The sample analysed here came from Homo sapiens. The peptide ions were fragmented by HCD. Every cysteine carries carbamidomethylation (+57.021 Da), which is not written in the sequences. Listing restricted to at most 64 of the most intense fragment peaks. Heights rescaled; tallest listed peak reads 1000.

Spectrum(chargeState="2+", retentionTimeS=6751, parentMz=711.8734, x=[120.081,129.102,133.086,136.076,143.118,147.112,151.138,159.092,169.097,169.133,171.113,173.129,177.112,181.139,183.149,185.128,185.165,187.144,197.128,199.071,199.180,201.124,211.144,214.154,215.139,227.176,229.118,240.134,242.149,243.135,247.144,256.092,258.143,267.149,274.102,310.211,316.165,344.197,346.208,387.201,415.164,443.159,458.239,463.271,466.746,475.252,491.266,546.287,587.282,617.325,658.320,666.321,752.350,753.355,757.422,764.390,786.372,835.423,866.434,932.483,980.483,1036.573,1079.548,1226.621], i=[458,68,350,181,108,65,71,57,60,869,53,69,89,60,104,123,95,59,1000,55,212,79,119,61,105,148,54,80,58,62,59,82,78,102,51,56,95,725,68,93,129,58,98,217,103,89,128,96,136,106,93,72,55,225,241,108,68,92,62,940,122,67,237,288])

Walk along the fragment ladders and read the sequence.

Neutral mass 1421.732 Da (precursor m/z 711.8734, 2+).

With water plus a proton (19.018) as the starting point, the y ladder from the C-terminus reads:
y1 147.112: +128.094 = K
y3 346.208: +199.096 = a gap that could be A + Q
y4 475.252: +129.044 = E
y5 546.287: +71.035 = A
y6 617.325: +71.038 = A
y7 764.390: +147.065 = F
y8 835.423: +71.033 = A
y9 932.483: +97.060 = P
y10 1079.548: +147.065 = F
y11 1226.621: +147.073 = F
MH+ exceeds the last y ion by 196.12, corresponding to a gap that could be P + V

b series read N-terminus first; origin at a proton (1.007):
b2 197.128: +196.121 = a gap that could be P + V
b3 344.197: +147.069 = F
b4 491.266: +147.069 = F

The steps fix [196.121]FFPAFAAE[199.096]K, where a mass stands for residues that they leave open.

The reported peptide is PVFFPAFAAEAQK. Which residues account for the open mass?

196.121: PV, 196.121 by calculation
199.096: AQ, 199.096 by calculation
The peptide's calculated mass is 1421.734 Da.

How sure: 99%
Fragment ions: Imm-F 120.08; y1-H2O+ 129.10; y1+ 147.11; int(PA) 169.10; a2+ 169.13; b2+ 197.13; int(VF) 247.14; y2-NH3+ 258.14; int(FPA) 316.17; b3+ 344.20; y3+ 346.21; int(PAFA) 387.20; int(PAFAA) 458.24; a4+ 463.27; y9++ 466.75; y4+ 475.25; b4+ 491.27; y5+ 546.29; int(PAFAAE) 587.28; y6+ 617.33; y7+ 764.39; y8+ 835.42; y9+ 932.48; y10+ 1079.55; y11+ 1226.62